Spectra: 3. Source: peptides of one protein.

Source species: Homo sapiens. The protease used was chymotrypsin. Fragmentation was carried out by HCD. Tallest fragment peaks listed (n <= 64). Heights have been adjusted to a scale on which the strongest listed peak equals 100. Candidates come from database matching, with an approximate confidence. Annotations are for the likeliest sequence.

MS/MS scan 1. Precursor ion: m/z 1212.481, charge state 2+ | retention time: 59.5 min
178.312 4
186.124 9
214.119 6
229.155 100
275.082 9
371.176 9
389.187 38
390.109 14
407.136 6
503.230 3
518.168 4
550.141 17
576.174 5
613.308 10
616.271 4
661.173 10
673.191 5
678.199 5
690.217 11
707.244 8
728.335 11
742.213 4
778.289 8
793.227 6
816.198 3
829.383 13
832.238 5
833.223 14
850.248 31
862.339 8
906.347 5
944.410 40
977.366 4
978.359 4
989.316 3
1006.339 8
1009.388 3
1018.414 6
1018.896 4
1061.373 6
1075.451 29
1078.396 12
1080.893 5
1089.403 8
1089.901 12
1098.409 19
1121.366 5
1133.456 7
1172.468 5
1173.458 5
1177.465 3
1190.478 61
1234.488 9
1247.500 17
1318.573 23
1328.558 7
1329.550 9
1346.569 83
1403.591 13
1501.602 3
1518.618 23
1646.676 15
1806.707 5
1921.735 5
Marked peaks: {"229.16": "y2", "389.19": "y3", "503.23": "y4", "778.29": "y6", "906.35": "y7", "1078.40": "y9", "1177.47": "y10", "1234.49": "y11", "214.12": "b2", "613.31": "b5", "728.34": "b6", "829.38": "b7", "944.41": "b8", "1075.45": "b9", "1190.48": "b10", "1247.50": "b11", "1346.57": "b12", "1403.59": "b13", "1518.62": "b14", "1646.68": "b15", "1806.71": "b16", "1921.74": "b17", "1098.41": "b19 2+", "371.18": "y3-H2O", "1061.37": "y9-NH3", "1172.47": "b10-H2O", "1173.46": "b10-NH3", "1328.56": "b12-H2O", "1329.55": "b12-NH3", "1501.60": "b14-NH3", "1009.39": "b18-H2O 2+", "1089.40": "b19-H2O 2+", "1089.90": "b19-NH3 2+", "186.12": "a2", "1318.57": "a12", "275.08": "internal-NC[Carbamidomethyl]", "390.11": "internal-C[Carbamidomethyl]DN", "518.17": "internal-QC[Carbamidomethyl]DN", "550.14": "internal-C[Carbamidomethyl]DNC[Carbamidomethyl]"}
Rank 1: NVDQRDTDMDGVGDQC[Carbamidomethyl]DNC[Carbamidomethyl]PL - near certain, 99%

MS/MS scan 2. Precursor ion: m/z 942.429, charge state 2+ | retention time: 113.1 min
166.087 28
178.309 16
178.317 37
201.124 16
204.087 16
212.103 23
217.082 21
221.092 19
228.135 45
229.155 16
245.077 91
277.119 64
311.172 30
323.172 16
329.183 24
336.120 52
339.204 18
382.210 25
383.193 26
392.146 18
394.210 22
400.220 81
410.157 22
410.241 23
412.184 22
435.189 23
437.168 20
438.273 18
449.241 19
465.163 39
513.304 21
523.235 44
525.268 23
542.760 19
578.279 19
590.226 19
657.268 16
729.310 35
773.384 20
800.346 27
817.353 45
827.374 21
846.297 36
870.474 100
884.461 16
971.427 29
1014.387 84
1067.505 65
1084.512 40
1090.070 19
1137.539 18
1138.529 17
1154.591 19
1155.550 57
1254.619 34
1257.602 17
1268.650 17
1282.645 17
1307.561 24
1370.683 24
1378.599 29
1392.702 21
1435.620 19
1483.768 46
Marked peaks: {"166.09": "y1", "410.16": "y3", "729.31": "y6", "800.35": "y7", "1067.51": "y10", "228.14": "b2", "329.18": "b3", "817.35": "b7", "971.43": "b9", "1084.51": "b10", "1155.55": "b11", "1254.62": "b12", "277.12": "y2-H2O", "392.15": "y3-H2O", "311.17": "b3-H2O", "410.24": "b4-H2O", "525.27": "b5-NH3", "1137.54": "b11-H2O", "1138.53": "b11-NH3", "336.12": "internal-GYD", "339.20": "internal-PGLA", "383.19": "internal-DPGL", "435.19": "internal-VGYD", "438.27": "internal-PGLAV", "465.16": "internal-GYDE"}
Rank 1: VQTVNC[Carbamidomethyl]DPGLAVGYDEF - near certain, 99%

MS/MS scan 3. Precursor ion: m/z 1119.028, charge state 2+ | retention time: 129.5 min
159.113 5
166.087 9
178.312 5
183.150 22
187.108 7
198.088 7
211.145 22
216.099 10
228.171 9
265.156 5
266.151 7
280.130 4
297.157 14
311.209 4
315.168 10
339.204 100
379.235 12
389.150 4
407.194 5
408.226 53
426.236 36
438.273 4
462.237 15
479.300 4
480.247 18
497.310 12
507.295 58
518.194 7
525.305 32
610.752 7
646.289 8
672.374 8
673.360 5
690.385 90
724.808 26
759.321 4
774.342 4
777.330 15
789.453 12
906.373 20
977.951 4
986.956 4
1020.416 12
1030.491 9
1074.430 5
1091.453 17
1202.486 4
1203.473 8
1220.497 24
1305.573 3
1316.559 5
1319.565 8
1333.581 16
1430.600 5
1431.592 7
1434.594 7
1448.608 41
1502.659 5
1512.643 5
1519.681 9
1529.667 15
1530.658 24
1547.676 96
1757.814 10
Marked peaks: {"166.09": "y1", "265.16": "y2", "480.25": "y4", "690.39": "y6", "789.45": "y7", "389.15": "b3", "518.19": "b4", "646.29": "b5", "777.33": "b6", "906.37": "b7", "1020.42": "b8", "1091.45": "b9", "1220.50": "b10", "610.75": "b10 2+", "1333.58": "b11", "1448.61": "b12", "724.81": "b12 2+", "1547.68": "b13", "774.34": "b13 2+", "1757.81": "b15", "986.96": "b17 2+", "462.24": "y4-H2O", "672.37": "y6-H2O", "673.36": "y6-NH3", "759.32": "b6-H2O", "1074.43": "b9-NH3", "1202.49": "b10-H2O", "1203.47": "b10-NH3", "1316.56": "b11-NH3", "1430.60": "b12-H2O", "1431.59": "b12-NH3", "1529.67": "b13-H2O", "1530.66": "b13-NH3", "977.95": "b17-H2O 2+", "1519.68": "a13", "159.11": "internal-SV-CO", "183.15": "internal-PI-CO", "187.11": "internal-SV", "198.09": "internal-QS-H2O", "211.15": "internal-PI", "216.10": "internal-QS", "297.16": "internal-QSV-H2O", "315.17": "internal-QSV", "339.20": "internal-PIQ", "426.24": "internal-PIQS", "438.27": "internal-VPIQ", "525.31": "internal-PIQSV"}
Rank 1: IDC[Carbamidomethyl]EKMENAELDVPIQSVF - near certain, 99%

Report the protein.
Thrombospondin-1 (THBS1, P07996).

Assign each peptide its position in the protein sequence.
IDCEKMENAELDVPIQSVF (169-187), NVDQRDTDMDGVGDQCDNCPL (818-838), VQTVNCDPGLAVGYDEF (987-1003).

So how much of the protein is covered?
5% of the protein: 57 of 1170 residues.